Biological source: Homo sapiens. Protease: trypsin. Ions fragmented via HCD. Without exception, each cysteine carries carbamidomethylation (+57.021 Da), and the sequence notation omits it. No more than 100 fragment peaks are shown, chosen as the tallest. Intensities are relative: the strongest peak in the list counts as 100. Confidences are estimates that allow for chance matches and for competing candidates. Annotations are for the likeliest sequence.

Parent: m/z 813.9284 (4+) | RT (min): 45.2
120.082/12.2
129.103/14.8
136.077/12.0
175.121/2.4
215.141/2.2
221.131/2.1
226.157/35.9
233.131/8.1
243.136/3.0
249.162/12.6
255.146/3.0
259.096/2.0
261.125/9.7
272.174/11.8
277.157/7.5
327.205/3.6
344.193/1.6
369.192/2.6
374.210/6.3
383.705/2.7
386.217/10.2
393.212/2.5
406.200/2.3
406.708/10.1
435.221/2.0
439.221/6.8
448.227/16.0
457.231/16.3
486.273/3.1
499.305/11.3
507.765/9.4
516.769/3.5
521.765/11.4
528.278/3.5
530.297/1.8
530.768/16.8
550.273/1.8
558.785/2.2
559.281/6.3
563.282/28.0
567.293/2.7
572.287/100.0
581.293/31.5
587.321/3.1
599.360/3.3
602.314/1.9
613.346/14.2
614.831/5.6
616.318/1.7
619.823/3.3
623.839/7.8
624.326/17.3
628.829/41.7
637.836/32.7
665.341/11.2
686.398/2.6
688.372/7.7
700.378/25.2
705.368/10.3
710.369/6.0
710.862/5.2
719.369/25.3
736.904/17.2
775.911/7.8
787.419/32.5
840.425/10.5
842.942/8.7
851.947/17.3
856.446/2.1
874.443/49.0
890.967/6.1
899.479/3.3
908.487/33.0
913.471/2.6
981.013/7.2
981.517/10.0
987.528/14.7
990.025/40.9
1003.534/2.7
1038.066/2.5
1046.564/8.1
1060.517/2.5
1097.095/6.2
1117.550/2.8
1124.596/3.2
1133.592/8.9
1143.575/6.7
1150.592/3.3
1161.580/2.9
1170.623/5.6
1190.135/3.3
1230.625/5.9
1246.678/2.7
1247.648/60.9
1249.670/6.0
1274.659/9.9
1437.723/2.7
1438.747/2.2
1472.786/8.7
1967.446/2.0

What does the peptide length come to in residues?
The peptide has 27 residues.

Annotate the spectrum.
175.121 y1+ +R
272.174 y2+ +P
386.217 y3+ +N
499.305 y4+ +L
613.346 y5+ +N
700.378 y6+ +S
787.419 y7+ +S
874.443 y8+ +S
987.528 y9+ +I
1150.592 y10+ +Y
1247.648 y11+ +P
624.326 y11++
688.372 y12++ +K
1472.786 y13+ +P
736.904 y13++
851.947 y15++ +ET
908.487 y16++ +L
990.025 y17++ +Y
1046.564 y18++ +L
1097.095 y19++ +T
1170.623 y20++ +F
259.096 b2+ +EE
528.278 b4+ +IR
665.341 b5+ +H
406.708 b6++ +F
913.471 b7+ +T
457.231 b7++
1060.517 b8+ +F
530.768 b8++
1161.580 b9+ +T
581.293 b9++
1274.659 b10+ +L
637.836 b10++
1437.723 b11+ +Y
719.369 b11++
775.911 b12++ +L
840.425 b13++ +E
890.967 b14++ +T
1003.534 b16++ +PK
1133.592 b18++ +PY
1190.135 b19++ +I
255.146 y2-NH3+
369.192 y3-NH3+
856.446 y8-H2O+
567.293 y10-NH3++
1230.625 y11-NH3+
842.942 y15-H2O++
899.479 y16-H2O++
981.013 y17-H2O++
981.517 y17-NH3++
1038.066 y18-NH3++
448.227 b7-H2O++
521.765 b8-H2O++
1143.575 b9-H2O+
572.287 b9-H2O++
628.829 b10-H2O++
710.369 b11-H2O++
710.862 b11-NH3++
1124.596 b18-H2O++
215.141 internal TL
226.157 internal PK
233.131 internal PY-CO
243.136 internal EI
249.162 internal LY-CO
261.125 internal PY
277.157 internal LY
327.205 internal TPK
374.210 internal PYI
406.200 internal YLE
486.273 internal PKPY
599.360 internal PKPYI
120.082 immonium F
136.077 immonium Y

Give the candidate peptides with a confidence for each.
#1 EEIRHFTFTLYLETPKPYISSSNLNPR (99%)

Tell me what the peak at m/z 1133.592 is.
Ion: b18++. m/z: 1133.592. Corresponds to the first 18 residues (EEIRHFTFTLYLETPKPY), charge 2+.

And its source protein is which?
Pregnancy-specific beta-1-glycoprotein 9 (PSG9, Q00887), residues 133 to 159.

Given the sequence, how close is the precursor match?
The calculated value is m/z 813.9227, and the resulting error is +7.1 ppm.